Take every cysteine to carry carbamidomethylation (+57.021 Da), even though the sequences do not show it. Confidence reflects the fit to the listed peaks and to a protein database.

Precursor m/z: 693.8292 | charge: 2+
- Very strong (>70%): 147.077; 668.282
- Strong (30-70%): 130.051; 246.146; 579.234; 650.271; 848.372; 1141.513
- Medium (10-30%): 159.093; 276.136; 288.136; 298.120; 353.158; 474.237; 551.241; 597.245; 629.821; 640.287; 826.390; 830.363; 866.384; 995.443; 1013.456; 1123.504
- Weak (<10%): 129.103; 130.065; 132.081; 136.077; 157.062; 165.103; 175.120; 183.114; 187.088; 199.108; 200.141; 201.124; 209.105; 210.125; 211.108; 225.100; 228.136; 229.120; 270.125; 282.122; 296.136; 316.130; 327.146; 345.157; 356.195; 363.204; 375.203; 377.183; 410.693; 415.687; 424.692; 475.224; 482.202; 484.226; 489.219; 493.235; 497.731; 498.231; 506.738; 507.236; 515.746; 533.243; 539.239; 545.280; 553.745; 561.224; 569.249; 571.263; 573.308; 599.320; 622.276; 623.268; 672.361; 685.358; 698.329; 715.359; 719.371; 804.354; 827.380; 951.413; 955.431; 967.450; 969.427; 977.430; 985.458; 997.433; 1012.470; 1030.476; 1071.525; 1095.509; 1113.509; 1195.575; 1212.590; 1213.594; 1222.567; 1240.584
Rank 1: EWGSHAPTFQVQ (very strong)
Elemental formula: C63H87N17O19
Monoisotopic mass: 1385.6364 Da
Matched intensity: 72%
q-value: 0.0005
From protein: Beta-crystallin A4 (CRYBA4, P53673)
Residues: 178-189
Species: Homo sapiens
Measured neutral mass: 1385.644 Da
Order not fixed by the main ion series: E1-W2, G3-H5, P7-T8
Ion assignments:
130.051,y(1)-17
147.077,y(1)
159.093,Imm-W
199.108,int PT
209.105,int HA
225.100,int SH
228.136,y(2)-18
229.120,y(2)-17
246.146,y(2)
276.136,int FQ
282.122,int GSH
288.136,a(2)
296.136,int SHA
298.120,b(2)-18
316.130,b(2)
345.157,a(3)
353.158,int GSHA
356.195,y(3)-18
375.203,int FQV
377.183,int TFQ
424.692,b(8)-18^2
474.237,int PTFQ
498.231,b(9)-18^2
507.236,b(9)^2
569.249,a(5)
571.263,b(10)^2
573.308,int PTFQV
579.234,b(5)-18
597.245,b(5)
640.287,a(6)
650.271,b(6)-18
668.282,b(6)
719.371,y(6)
848.372,b(8)-18
866.384,b(8)
985.458,a(9)
995.443,b(9)-18
1013.456,b(9)
1071.525,y(10)
1123.504,b(10)-18
1141.513,b(10)
1212.590,a(11)
1213.594,a(11)+i
1222.567,b(11)-18
1240.584,b(11)

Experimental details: Species sampled: Homo sapiens. Recorded for this sample: material: lens fiber cells; extract: urea-insoluble fraction. For digestion, trypsin was used. Acquisition: HCD on Q Exactive.